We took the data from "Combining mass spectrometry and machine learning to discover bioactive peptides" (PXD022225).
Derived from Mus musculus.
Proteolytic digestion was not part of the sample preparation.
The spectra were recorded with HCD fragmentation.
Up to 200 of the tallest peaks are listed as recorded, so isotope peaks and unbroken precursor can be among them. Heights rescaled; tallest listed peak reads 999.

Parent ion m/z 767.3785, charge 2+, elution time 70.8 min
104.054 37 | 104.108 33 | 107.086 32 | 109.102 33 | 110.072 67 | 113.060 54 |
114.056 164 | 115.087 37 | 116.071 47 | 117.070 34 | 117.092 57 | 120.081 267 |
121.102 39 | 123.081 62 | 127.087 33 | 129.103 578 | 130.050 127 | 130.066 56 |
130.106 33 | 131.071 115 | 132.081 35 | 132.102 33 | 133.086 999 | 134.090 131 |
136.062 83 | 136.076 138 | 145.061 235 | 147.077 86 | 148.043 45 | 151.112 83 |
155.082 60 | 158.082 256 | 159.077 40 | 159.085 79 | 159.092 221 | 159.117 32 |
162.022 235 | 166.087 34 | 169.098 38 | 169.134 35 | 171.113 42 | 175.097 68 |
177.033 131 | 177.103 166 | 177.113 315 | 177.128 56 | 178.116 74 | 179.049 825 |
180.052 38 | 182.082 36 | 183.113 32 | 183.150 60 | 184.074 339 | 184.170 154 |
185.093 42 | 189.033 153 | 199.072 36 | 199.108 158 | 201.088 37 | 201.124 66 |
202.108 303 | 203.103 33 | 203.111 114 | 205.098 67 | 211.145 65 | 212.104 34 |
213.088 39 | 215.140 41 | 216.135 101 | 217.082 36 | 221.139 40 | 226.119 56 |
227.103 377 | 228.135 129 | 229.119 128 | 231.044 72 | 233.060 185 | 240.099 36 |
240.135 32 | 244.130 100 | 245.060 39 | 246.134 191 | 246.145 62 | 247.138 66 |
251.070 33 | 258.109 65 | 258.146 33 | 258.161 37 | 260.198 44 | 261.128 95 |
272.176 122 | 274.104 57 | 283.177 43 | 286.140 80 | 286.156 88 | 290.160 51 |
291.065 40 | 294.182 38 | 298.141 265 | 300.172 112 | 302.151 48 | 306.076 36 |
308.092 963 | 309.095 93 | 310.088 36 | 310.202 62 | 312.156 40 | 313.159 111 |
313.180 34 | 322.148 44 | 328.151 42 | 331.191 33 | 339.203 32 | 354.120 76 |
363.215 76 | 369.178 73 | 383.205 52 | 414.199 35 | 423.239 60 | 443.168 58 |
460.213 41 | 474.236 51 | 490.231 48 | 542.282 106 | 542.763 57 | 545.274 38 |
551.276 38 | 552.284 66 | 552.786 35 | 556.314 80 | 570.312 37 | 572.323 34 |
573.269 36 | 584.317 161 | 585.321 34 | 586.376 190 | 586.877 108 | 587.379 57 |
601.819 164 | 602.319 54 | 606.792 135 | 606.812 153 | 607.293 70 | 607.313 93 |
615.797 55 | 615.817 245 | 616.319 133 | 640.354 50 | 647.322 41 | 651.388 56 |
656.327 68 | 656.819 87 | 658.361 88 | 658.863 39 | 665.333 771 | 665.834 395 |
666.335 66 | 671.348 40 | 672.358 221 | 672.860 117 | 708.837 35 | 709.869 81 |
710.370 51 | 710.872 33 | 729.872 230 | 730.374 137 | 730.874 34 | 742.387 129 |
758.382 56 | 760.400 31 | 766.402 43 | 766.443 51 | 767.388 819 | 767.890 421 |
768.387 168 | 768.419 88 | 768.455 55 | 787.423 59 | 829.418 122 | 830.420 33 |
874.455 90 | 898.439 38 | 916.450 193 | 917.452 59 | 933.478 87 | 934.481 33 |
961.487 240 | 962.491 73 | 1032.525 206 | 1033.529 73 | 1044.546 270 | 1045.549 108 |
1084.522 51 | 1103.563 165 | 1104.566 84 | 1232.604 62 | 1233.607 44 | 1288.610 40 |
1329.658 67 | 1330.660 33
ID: GFPEAASSFRTHQV [very strong]
Mods: none
Molecular formula: C68H100N20O21
Calculated mass: 1532.7372 Da
Error: +3.4 ppm
Backbone bonds with an ion: 11 of 13
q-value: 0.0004
Protein: Sterol carrier protein 2 (Scp2, P32020)
Position in protein: 406-419
Neutral mass: 1532.742 Da
Residues the ladder does not order: G1-F2, R10-T11
Interpreted peaks: 110.07 [imm(H)], 120.08 [imm(F)], 177.10 [a(2)], 205.10 [b(2)], 228.14 [y(2)-18], 229.12 [y(2)-17], 246.15 [y(2)], 302.15 [b(3)], 383.21 [y(3)], 545.27 [a(6)], 552.28 [y(10)^2], 552.79 [y(10)^2 isotope], 573.27 [b(6)], 640.35 [y(5)], 656.33 [y(12)-18^2], 656.82 [y(12)-17^2], 665.33 [y(12)^2], 665.83 [y(12)^2 isotope], 666.34 [y(12)^2 2nd isotope], 708.84 [b(13)^2], 787.42 [y(6)], 874.46 [y(7)], 961.49 [y(8)], 962.49 [y(8) isotope], 1032.53 [y(9)], 1033.53 [y(9) isotope], 1103.56 [y(10)], 1104.57 [y(10) isotope], 1232.60 [y(11)], 1233.61 [y(11) isotope], 1288.61 [b(12)], 1329.66 [y(12)], 1330.66 [y(12) isotope]